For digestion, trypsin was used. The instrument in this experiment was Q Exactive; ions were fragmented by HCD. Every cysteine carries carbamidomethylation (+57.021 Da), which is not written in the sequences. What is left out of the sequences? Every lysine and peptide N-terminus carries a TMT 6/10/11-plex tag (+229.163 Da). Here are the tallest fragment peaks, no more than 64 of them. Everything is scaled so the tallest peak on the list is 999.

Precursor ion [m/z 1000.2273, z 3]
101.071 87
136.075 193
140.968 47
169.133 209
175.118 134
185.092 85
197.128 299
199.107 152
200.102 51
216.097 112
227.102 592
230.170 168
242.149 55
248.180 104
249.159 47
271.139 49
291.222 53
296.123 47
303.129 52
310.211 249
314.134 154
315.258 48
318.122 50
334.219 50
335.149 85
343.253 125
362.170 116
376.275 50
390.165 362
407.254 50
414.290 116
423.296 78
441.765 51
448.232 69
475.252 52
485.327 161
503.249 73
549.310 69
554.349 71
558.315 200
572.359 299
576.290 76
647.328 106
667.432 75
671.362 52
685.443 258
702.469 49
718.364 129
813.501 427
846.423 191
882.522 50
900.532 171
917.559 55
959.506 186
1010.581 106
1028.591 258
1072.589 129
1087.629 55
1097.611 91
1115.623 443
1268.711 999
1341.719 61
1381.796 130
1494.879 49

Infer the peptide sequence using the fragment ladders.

Charge 3+ and m/z 1000.2273 put the neutral mass of the precursor at 2997.660 Da.

The y-ion series, read from the C-terminus, with a start of 19.018 (water plus a proton):
y1 175.118: +156.100 = R
y2 335.149: +160.031 = C(+57.02)
y3 448.232: +113.083 = L/I
y4 576.290: +128.058 = Q
y5 647.328: +71.038 = A
y6 718.364: +71.036 = A
y7 846.423: +128.059 = Q
y8 959.506: +113.083 = L/I
y9 1072.589: +113.083 = L/I
y11 1268.711: +196.122 = a gap consistent with P + V
y12 1381.796: +113.085 = L/I
y13 1494.879: +113.083 = L/I
Last y ion to MH+: 1503.79 = a stretch of undetermined residues

b series (read from the N-terminus; start 1.007, a proton):
b1 343.253: +342.246 = L/I with the terminal +229.16
b2 414.290: +71.037 = A
b3 485.327: +71.037 = A
b4 572.359: +87.032 = S
b5 685.443: +113.084 = L/I
b6 813.501: +128.058 = Q
b7 900.532: +87.031 = S
b8 1028.591: +128.059 = Q
b9 1115.623: +87.032 = S
b11 1341.719: +226.096 = a gap consistent with E + P

From b 1341.719, y 1494.879 and the neutral mass: 163.08 = Y

What the steps support is LAASLQSQS(226.096 Da)YLL(196.122 Da)LLQAAQLCR; they leave the rest open. Any L could be I.

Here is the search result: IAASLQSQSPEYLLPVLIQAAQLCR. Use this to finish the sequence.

226.096: PE, 226.095 by calculation
196.122: PV, 196.121 by calculation
Peptide mass: 2997.652 Da (calculated).

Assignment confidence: 0.99
Fragment ions: Q immonium 101.07 | Y immonium 136.08 | PV-CO internal 169.13 | y1 175.12 | SP internal 185.09 | PV internal 197.13 | PE-CO internal 199.11 | QA internal 200.10 | QS internal 216.10 | PE internal 227.10 | whole tag 230.17 | LQ internal 242.15 | QAA internal 271.14 | SPE-H2O internal 296.12 | SQS internal 303.13 | LPV internal 310.21 | SPE internal 314.13 | a1 315.26 | y2-NH3 318.12 | y2 335.15 | b1 343.25 | PEY internal 390.17 | b2 414.29 | LLPV internal 423.30 | y3 448.23 | b3 485.33 | PEYL internal 503.25 | b4-H2O 554.35 | b4 572.36 | y4 576.29 | y5 647.33 | b5-H2O 667.43 | b5 685.44 | y6 718.36 | b6 813.50 | y7 846.42 | b7-H2O 882.52 | b7 900.53 | y8 959.51 | b8-H2O 1010.58 | b8 1028.59 | y9 1072.59 | a9 1087.63 | b9-H2O 1097.61 | b9 1115.62 | y11 1268.71 | b11 1341.72 | y12 1381.80 | y13 1494.88